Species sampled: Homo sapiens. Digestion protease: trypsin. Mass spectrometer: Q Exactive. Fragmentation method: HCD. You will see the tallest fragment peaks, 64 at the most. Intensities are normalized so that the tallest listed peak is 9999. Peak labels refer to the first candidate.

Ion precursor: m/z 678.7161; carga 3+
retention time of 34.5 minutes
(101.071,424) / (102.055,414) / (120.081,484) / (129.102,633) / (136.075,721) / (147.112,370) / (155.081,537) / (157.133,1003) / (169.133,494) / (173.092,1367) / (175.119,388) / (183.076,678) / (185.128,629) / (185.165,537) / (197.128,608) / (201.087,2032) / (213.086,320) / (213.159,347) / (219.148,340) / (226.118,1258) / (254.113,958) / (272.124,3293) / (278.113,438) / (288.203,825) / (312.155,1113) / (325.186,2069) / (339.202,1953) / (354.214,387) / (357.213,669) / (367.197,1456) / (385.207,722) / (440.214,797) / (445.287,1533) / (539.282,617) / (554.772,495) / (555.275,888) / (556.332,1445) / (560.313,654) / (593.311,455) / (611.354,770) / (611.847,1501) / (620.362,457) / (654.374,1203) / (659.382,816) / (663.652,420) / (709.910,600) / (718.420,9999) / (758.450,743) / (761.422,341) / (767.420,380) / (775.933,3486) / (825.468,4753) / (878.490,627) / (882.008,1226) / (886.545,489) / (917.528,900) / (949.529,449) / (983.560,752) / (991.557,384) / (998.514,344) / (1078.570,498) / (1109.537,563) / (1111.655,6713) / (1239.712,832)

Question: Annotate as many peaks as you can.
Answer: y1+ +K 147.11, y4+ +AAR 445.29, y5+ +D 560.31, y6+ +V 659.38, y7+ +V 758.45, y8+ +K 886.55, y10+ +PQ 1111.66, y10++ 556.33, y11+ +Q 1239.71, y11++ 620.36, y13++ +PV 718.42, y14++ +D 775.93, y15++ +V 825.47, y16++ +I 882.01, y17++ +A 917.53, b2+ +EA 201.09, b3+ +A 272.12, b4+ +I 385.21, y1-H2O+ 129.10, y11-H2O++ 611.35, y11-NH3++ 611.85, y13-NH3++ 709.91, y14-NH3++ 767.42, b2-H2O+ 183.08, b3-H2O+ 254.11, b4-H2O+ 367.20, a1+ 102.06, a2+ 173.09, a4+ 357.21, internal AI-CO 157.13, internal PV-CO 169.13, internal AI 185.13, internal IV-CO 185.17, internal PV 197.13, internal DP 213.09, internal IV 213.16, internal QP 226.12, internal VDP 312.16, internal PVQ 325.19, internal PQK 354.21, internal DPVQ 440.21, immonium Q 101.07

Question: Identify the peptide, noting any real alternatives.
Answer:
1) EAAIVDPVQPQKVVDAARK, probability 0.99

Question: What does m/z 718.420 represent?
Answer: m/z 718.420: y13++, the last 13 residues (PVQPQKVVDAARK), charge 2+.